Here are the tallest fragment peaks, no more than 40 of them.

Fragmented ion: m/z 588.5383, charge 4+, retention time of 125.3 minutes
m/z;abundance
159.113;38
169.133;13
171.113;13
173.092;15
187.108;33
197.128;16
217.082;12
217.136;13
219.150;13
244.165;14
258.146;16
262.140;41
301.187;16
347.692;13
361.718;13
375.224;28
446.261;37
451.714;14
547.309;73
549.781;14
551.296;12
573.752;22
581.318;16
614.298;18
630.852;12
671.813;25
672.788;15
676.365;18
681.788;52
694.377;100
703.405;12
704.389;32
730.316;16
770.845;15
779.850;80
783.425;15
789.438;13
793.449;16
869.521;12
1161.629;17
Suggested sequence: VPHGAIHAWEEDTDVFTAIDK 99%
Molecular formula: C106H155N27O34
Theoretical neutral mass: 2350.1230 Da
Precursor error: +0.5 ppm
Matched intensity: 57%
Bonds covered: 11 of 20
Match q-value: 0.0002
Protein match: Ribosome hibernation promoting factor (hpf, O67537)
Protein positions: 94-114
Measured neutral mass: 2350.124 Da
Specificity: one end was not made by the enzyme
Order taken from the database: V1-P2, H3-A8, W9-E10, T13-D14, D20-K21
Peak labels: 262.140 = y2 | 375.224 = y3 | 446.261 = y4 | 547.309 = y5 | 694.377 = y6 | 347.692 = y6^2 | 793.449 = y7 | 197.128 = b2 | 783.425 = b8 | 549.781 = b10^2 | 614.298 = b11^2 | 671.813 = b12^2 | 779.850 = b14^2 | 676.365 = y6-H2O | 770.845 = b14-H2O^2 | 169.133 = a2 | 173.092 = internal TA | 217.082 = internal DT

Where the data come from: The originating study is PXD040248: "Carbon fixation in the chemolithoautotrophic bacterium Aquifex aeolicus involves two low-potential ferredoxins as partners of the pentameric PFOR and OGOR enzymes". Sample: Aquifex aeolicus. Sample details: strain: VF5; material: cells; medium: SME mineral medium with thiosulfate under H2/CO2; time: late exponential phase; extract: total protein extract (5% SDS), S-Trap digestion. Peptides were generated by digestion with trypsin. The mass spectrometer used was Q Exactive, with HCD as the fragmentation method.